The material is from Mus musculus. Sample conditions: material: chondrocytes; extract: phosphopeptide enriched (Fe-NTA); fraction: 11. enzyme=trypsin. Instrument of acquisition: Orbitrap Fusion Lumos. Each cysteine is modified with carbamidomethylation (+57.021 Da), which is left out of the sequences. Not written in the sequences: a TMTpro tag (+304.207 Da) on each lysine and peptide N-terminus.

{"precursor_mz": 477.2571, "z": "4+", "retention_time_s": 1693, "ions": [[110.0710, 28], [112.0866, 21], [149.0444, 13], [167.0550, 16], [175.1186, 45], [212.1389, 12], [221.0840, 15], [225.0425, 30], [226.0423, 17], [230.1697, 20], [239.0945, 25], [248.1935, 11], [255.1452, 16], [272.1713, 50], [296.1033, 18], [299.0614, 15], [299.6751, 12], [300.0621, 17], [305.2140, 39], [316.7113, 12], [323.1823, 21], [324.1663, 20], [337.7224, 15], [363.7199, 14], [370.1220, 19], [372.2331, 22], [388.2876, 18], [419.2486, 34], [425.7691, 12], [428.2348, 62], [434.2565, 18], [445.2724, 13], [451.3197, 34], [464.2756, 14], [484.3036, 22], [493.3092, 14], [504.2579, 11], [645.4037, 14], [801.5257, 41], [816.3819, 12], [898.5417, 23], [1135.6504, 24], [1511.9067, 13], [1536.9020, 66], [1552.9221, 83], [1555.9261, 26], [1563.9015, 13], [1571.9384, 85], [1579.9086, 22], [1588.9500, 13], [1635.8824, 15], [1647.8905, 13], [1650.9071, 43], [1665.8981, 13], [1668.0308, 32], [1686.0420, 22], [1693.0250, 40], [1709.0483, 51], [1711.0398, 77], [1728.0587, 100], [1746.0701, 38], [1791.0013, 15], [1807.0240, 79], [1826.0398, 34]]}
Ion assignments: y1 = 175.1186, y2 = 272.1713, y4 = 801.5257, b3^2 = 337.7224, y2-17 = 255.1452, y6-98^2 = 484.3036, b4-98^2 = 372.2331, b6-98^2 = 504.2579, R-17 immonium = 112.0866, whole tag = 305.2140
Interpretation: RGRS(+79.97)PS(+79.97)PKPR 0.90
Chemical formula: C63[13C]14H136N22[15N]4O25P2
Theoretical neutral mass: 1904.9996 Da
Precursor error: -0.2 ppm
Explained intensity: 16%
From protein: Serine/arginine repetitive matrix protein 2 (Srrm2, Q8BTI8)
Residues the ladder does not order: R1-R3, S4-S6, P7-K8